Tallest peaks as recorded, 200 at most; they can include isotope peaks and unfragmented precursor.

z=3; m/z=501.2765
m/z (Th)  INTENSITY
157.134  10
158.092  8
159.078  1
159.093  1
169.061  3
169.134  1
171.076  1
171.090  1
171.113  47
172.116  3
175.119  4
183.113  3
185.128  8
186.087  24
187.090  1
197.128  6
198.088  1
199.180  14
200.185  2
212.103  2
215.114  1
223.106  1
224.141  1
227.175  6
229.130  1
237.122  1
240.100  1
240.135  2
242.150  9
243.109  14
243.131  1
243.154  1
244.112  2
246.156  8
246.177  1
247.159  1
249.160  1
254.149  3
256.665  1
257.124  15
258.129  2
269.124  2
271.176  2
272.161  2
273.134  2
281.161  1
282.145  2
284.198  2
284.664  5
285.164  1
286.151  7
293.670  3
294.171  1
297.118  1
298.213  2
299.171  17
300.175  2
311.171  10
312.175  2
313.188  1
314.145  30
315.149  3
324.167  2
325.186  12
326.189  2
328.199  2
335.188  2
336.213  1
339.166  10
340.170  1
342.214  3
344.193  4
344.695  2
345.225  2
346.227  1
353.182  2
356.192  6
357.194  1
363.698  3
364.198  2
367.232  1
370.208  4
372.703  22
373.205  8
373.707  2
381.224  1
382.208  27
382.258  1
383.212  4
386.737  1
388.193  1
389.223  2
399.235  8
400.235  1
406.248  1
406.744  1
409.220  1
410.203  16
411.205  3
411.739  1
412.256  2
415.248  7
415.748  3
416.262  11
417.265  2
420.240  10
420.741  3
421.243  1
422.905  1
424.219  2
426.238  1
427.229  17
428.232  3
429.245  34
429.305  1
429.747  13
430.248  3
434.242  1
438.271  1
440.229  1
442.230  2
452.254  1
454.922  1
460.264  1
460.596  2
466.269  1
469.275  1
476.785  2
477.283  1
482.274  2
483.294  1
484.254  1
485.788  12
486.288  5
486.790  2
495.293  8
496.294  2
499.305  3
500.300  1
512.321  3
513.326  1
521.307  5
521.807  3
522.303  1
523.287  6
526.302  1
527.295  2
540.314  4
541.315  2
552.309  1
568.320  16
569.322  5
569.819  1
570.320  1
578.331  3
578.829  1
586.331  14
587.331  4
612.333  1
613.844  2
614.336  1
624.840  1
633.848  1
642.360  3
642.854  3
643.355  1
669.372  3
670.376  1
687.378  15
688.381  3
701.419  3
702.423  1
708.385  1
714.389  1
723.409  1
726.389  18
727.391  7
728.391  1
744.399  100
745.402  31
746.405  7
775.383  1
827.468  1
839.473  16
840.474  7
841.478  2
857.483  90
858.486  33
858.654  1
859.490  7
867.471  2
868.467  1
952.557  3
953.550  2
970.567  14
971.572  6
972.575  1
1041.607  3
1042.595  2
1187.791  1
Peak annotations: none made
Possible peptides: no peptide assigned

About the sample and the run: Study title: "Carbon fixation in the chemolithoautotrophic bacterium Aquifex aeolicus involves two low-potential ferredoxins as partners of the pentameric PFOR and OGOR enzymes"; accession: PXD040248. The sample under study is from Aquifex aeolicus. Recorded for this sample: strain: VF5; material: cells; medium: SME mineral medium with H2/CO2 and thiosulfate; time: late exponential phase; extract: soluble fraction. The peptides result from digestion with trypsin. Data were collected with HCD fragmentation on Q Exactive.